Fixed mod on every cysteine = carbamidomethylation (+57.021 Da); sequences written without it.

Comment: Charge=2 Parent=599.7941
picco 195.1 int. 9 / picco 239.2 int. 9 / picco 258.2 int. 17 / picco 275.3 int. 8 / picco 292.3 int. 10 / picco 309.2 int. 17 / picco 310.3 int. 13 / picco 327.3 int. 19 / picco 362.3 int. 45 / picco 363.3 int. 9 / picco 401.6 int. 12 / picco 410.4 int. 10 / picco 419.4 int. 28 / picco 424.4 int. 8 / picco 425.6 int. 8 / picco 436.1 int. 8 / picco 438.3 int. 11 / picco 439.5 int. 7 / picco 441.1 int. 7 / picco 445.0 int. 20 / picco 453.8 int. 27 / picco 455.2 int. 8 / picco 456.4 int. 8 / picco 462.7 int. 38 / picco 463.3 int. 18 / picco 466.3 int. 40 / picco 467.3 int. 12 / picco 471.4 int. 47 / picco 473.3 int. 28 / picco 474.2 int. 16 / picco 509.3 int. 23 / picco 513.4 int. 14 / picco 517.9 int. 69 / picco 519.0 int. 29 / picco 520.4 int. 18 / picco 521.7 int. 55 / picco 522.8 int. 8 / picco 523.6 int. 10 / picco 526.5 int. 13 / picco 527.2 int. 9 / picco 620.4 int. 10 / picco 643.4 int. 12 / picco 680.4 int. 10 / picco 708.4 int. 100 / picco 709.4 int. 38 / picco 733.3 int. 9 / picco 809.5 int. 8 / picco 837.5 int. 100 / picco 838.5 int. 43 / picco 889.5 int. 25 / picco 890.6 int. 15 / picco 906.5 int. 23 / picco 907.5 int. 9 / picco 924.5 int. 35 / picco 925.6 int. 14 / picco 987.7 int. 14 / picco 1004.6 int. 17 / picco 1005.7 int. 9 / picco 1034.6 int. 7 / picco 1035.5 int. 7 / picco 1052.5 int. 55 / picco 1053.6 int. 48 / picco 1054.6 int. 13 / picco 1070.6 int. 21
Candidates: {"GHDRIEESQK": "99%"}
Chemical formula: C48H79N17O19
Share of listed intensity explained: 52%
Backbone bonds with an ion: 8 of 9
Protein: DNA polymerase III subunit gamma/tau (dnaX, A0A1Z3N453)
Position in protein: 398-407
Protein's organism: Bdellovibrio bacteriovorus
Residues the ladder does not order: G1-H2
Labelled peaks:
| m/z | ion |
|---|---|
| 275.3 | y(2) |
| 362.3 | y(3) |
| 620.4 | y(5) |
| 733.3 | y(6) |
| 889.5 | y(7) |
| 1004.6 | y(8) |
| 195.1 | b(2) |
| 466.3 | b(4) |
| 708.4 | b(6) |
| 837.5 | b(7) |
| 419.4 | b(7)²⁺ |
| 924.5 | b(8) |
| 1052.5 | b(9) |
| 258.2 | y(2)-NH3 |
| 473.3 | y(4)-H2O |
| 906.5 | b(8)-H2O |
| 1034.6 | b(9)-H2O |
| 1035.5 | b(9)-NH3 |
| 438.3 | a(4) |
| 680.4 | a(6) |
| 809.5 | a(7) |
| 363.3 | y(3) 13C |
| 467.3 | b(4) 13C |
| 709.4 | b(6) 13C |
| 838.5 | b(7) 13C |
| 890.6 | y(7) 13C |
| 925.6 | b(8) 13C |
| 1005.7 | y(8) 13C |

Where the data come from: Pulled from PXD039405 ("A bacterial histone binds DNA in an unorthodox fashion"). For digestion, trypsin was used. Fragmentation: CID. Fragment m/z values are accurate only to about 0.5.